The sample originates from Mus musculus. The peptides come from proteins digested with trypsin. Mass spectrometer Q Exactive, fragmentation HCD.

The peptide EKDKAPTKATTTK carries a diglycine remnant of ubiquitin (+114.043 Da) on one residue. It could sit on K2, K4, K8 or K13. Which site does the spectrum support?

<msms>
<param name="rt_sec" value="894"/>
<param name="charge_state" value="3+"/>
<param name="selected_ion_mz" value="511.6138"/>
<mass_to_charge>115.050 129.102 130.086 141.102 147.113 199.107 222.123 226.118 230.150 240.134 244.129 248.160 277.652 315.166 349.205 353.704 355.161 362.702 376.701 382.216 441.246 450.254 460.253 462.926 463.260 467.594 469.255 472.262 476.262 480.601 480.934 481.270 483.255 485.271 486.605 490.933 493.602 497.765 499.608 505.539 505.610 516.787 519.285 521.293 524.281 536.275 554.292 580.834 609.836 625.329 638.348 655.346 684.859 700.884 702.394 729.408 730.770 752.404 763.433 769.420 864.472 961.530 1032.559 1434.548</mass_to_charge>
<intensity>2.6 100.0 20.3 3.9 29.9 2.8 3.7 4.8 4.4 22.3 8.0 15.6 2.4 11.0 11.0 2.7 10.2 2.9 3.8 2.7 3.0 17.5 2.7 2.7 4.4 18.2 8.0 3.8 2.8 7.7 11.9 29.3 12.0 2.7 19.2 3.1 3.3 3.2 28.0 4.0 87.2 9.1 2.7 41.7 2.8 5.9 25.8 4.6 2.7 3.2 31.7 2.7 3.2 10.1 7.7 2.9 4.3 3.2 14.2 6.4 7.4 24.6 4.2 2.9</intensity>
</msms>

site: K8 | peptide: EKDKAPTK(+114.04)ATTTK. K8 accounts for y8(2+) at 481.270, y6 at 763.433 and y8 at 961.530, which K4 cannot do. The modification must be on K8, not on K13, to fit y1 at 147.113, y4 at 450.254 and y5 at 521.293. The assignment to K8 agrees with y8(2+) at 481.270, y11(2+) at 638.348 and y8 at 961.530, while the assignment to K2 does not.

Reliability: 0.99
Annotated peaks: 147.113: y1 | 248.160: y2 | 349.205: y3 | 450.254: y4 | 521.293: y5 | 763.433: y6 | 382.216: y6(2+) | 864.472: y7 | 961.530: y8 | 481.270: y8(2+) | 1032.559: y9 | 516.787: y9(2+) | 580.834: y10(2+) | 638.348: y11(2+) | 702.394: y12(2+) | 129.102: y1-H2O | 130.086: y1-NH3 | 472.262: y8-H2O(2+) | 240.134: b2-H2O | 355.161: b3-H2O | 483.255: b4-H2O | 554.292: b5-H2O | 277.652: b5-H2O(2+) | 752.404: b7-H2O | 376.701: b7-H2O(2+) | 497.765: b8-H2O(2+) | 684.859: b12-H2O(2+) | 230.150: a2 | 505.610: parent-H2O(3+) | 199.107: internal PT | 244.129: internal KD | 315.166: internal DKA | 441.246: internal PTK(+114.04)